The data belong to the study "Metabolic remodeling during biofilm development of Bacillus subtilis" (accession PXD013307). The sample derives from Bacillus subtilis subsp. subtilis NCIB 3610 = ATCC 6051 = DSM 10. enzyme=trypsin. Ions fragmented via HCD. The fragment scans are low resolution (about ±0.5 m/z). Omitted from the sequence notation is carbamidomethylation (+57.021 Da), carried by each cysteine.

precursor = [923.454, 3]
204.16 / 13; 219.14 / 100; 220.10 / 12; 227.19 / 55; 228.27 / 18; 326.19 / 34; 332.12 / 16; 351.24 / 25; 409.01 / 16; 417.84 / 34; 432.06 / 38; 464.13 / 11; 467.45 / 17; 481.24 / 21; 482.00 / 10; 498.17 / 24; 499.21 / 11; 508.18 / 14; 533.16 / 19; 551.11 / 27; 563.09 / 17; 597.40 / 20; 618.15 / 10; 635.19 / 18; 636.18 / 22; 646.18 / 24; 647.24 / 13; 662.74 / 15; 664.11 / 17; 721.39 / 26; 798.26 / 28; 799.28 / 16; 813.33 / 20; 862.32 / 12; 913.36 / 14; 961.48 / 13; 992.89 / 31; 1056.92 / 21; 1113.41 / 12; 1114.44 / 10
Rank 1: SMLPEVKPSSHVYAETVDYHFFGK (secure, 99%)
Mods: none | Chemical formula: C128H186N30O37S | Backbone bonds with an ion: 12 of 23 | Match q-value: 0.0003 | From protein: Glycerol kinase (glpK, P18157) | Position in protein: 211-234 | Taxon: Bacillus subtilis | Precursor neutral mass: 2767.340 Da | Residues the ladder does not order: S1-M2, P4-V6, P8-H11, V12-E15, T16-V17, G23-K24
Annotation: 204.16 y(2) | 219.14 b(2) | 332.12 b(3) | 351.24 y(3) | 481.24 y(4)-NH3 | 498.17 y(4) | 499.21 y(4) M+1 | 597.40 b(11)(2+) | 635.19 y(5) | 798.26 y(6) | 799.28 y(6) M+1 | 813.33 y(21)(3+) | 913.36 y(7) | 992.89 y(17)(2+) | 1056.92 y(18)(2+) | 1113.41 y(9)